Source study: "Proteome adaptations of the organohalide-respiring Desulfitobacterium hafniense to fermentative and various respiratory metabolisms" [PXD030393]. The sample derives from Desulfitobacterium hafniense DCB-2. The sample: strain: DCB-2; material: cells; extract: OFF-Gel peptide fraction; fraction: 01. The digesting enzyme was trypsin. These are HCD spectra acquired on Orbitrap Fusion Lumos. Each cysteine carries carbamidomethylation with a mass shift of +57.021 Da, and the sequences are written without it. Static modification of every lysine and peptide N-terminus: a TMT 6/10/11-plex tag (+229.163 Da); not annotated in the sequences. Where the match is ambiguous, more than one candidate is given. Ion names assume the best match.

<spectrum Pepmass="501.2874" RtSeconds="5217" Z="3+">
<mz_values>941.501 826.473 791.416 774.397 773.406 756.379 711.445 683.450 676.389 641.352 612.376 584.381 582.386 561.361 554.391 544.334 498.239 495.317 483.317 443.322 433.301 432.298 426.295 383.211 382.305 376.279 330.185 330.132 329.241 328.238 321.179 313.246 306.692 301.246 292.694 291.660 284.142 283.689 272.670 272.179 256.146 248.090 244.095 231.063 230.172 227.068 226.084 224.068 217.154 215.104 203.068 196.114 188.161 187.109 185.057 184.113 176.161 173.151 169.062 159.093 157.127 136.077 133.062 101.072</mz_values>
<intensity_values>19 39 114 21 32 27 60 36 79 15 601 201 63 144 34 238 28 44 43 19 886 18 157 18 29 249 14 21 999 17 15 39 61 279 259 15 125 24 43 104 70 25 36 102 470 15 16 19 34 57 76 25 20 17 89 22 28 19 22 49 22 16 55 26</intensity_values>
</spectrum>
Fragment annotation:
ion	m/z
y_1 +K	376.279
y_2 +G	433.301
y_2++	217.154
y_3 +Q	561.361
y_4 +D	676.389
y_5 +D	791.416
b_1 +V	329.241
b_2 +P	426.295
b_3 +W	612.376
b_4 +V	711.445
b_5 +D	826.473
b_6 +D	941.501
y_3-NH3	544.334
y_3-NH3++	272.670
y_4-NH3++	330.185
y_5-H2O	773.406
y_5-NH3	774.397
a_1	301.246
a_3	584.381
a_4	683.450
internal-VD-CO	187.109
internal-DD-CO	203.068
internal-VD	215.104
internal-DD	231.063
internal-DQ	244.095
internal-PW-CO	256.146
internal-PW	284.142
internal-VDD	330.132
internal-PWV	383.211
internal-PWVD	498.239
Q immonium	101.072
W immonium	159.093
intact tag	230.172
Peptide: VPWVDDQGK (very strong, 99%)
Chemical formula: C63[13C]8H110N14[15N]2O19; Calculated mass: 1500.8342 Da; Mass error: +4.1 ppm; Intensity explained: 81%; Bonds covered: 8 of 8; Protein: Glutamate dehydrogenase (Dhaf_4852, B8G0B1); Residues: 62-70; Organism: Desulfitobacterium hafniense; Observed mass: 1500.840 Da; Stretches of unproven order: none